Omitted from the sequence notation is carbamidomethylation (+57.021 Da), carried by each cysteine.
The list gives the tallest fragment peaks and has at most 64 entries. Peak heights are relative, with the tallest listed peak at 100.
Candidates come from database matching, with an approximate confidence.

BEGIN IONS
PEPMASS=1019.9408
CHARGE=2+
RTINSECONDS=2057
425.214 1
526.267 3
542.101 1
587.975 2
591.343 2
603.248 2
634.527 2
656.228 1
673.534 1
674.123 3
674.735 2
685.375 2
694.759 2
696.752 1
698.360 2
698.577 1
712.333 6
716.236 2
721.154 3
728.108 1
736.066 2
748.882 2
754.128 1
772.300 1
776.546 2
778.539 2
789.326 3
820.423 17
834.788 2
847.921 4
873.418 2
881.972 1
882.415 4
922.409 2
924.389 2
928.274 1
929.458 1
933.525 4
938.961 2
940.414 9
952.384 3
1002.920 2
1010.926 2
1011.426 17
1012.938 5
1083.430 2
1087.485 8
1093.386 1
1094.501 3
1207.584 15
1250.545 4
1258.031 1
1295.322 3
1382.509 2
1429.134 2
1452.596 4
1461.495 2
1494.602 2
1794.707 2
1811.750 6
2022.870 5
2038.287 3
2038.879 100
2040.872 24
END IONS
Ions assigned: y3 at 425.21, y4 at 526.27, y6 at 712.33, y9 at 940.41, y10 at 1087.49, y11 at 1250.55, b6 at 789.33, b7 at 952.38, y9-H2O at 922.41, b6-NH3 at 772.30, a7 at 924.39, p-H2O(2+) at 1010.93, p-NH3(2+) at 1011.43
Peptide matches: {"LDWMNEYFGGNGETSYR": "90%"}
Modified residues: none | Matched intensity: 19% | Cleavages seen: 6 of 16

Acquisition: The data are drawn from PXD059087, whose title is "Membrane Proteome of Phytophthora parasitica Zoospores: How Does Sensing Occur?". The origin of the sample is Phytophthora nicotianae. Sample conditions: material: zoospore flagella membrane fraction; time: zoospore stage; medium: V8 liquid medium, then 2% water agar for 7 days, zoospores released in water; extract: membrane-enriched (Mem-PER), SDS-PAGE gel band in-gel tryptic digest. Protease for the digest: trypsin. The instrument was timsTOF Pro.